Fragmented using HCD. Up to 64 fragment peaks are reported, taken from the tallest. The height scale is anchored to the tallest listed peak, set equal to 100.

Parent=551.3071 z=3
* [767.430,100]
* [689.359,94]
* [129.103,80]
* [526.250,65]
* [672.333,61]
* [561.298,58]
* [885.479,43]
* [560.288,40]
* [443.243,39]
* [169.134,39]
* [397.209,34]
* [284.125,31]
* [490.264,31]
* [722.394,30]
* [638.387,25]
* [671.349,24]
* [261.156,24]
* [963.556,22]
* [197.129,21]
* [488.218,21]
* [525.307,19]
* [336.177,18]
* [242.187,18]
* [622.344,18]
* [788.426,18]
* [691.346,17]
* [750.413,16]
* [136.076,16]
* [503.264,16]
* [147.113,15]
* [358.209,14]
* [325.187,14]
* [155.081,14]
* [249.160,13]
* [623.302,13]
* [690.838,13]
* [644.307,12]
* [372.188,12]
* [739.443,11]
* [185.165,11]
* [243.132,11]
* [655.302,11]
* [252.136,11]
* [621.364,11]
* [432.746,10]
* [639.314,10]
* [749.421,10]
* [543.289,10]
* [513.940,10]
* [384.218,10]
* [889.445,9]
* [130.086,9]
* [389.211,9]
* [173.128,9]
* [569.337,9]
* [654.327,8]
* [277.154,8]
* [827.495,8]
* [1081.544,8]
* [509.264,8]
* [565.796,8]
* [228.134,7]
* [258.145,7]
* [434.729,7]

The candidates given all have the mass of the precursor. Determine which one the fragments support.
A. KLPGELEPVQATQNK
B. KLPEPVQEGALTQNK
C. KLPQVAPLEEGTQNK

A, sequence KLPGELEPVQATQNK.

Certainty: secure
Identified fragments:
| m/z | ion |
|---|---|
| 129.103 | y1-H2O |
| 130.086 | y1-NH3 |
| 147.113 | y1 |
| 155.081 | PG internal |
| 169.134 | PV-CO internal |
| 197.129 | PV internal |
| 228.134 | VQ internal |
| 242.187 | b2 |
| 243.132 | EL internal |
| 261.156 | y2 |
| 284.125 | PGE internal |
| 325.187 | PVQ internal |
| 336.177 | y6-H2O^2 |
| 372.188 | y3-NH3 |
| 384.218 | b7^2 |
| 389.211 | y3 |
| 397.209 | LPGE internal |
| 432.746 | b8^2 |
| 434.729 | y8-NH3^2 |
| 443.243 | y8^2 |
| 490.264 | y4 |
| 525.307 | b5 |
| 526.250 | PGELE internal |
| 543.289 | y5-H2O |
| 561.298 | y5 |
| 621.364 | b6-NH3 |
| 623.302 | PGELEP internal |
| 638.387 | b6 |
| 671.349 | y6-H2O |
| 672.333 | y6-NH3 |
| 689.359 | y6 |
| 749.421 | b7-H2O |
| 767.430 | b7 |
| 788.426 | y7 |
| 885.479 | y8 |
| 963.556 | b9 |